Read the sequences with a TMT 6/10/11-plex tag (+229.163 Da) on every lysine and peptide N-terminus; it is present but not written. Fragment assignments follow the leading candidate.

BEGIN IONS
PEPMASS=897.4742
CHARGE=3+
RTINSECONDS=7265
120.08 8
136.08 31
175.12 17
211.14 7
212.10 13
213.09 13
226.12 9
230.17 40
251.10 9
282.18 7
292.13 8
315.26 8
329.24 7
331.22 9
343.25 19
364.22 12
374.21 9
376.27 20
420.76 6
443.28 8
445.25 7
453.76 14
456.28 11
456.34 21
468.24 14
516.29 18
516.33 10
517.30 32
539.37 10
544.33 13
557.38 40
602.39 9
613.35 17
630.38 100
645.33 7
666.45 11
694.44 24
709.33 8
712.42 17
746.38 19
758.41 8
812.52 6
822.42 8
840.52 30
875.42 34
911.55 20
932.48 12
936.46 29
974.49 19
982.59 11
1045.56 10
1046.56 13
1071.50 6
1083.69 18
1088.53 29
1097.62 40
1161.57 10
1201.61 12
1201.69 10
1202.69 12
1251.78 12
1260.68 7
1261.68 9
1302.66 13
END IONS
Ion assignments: 175.12 y1 | 374.21 y3 | 445.25 y4 | 516.29 y5 | 645.33 y6 | 746.38 y7 | 875.42 y8 | 974.49 y9 | 1088.53 y10 | 1201.61 y11 | 1302.66 y12 | 331.22 b1 | 517.30 b2 | 630.38 b3 | 840.52 b5 | 911.55 b6 | 982.59 b7 | 1097.62 b8 | 1260.68 b9 | 1071.50 y10-NH3 | 602.39 a3 | 812.52 a5 | 211.14 internal LP | 282.18 internal PLA | 292.13 internal YQ | 468.24 internal PLAAD | 136.08 immonium Y | 230.17 tag ion | 1261.68 b9 13C
Best hit: TWLPLAADYQTLNVETEAAAQR 0.99
Elemental formula: C117[13C]4H189N30[15N]O38
Share of listed intensity explained: 55%
Bonds covered: 19 of 21
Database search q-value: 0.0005
Stretches of unproven order: P4-L5, A20-Q21

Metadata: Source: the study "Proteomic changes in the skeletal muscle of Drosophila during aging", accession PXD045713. The sample under study is from Drosophila melanogaster. The sample: run type: fraction series; strain: w1118; material: thorax (skeletal muscle), male; mixed conditions: age 1 week and 8 weeks; fraction: 2. Digestion was done with trypsin. The instrument was Orbitrap Fusion, and the fragmentation method was HCD.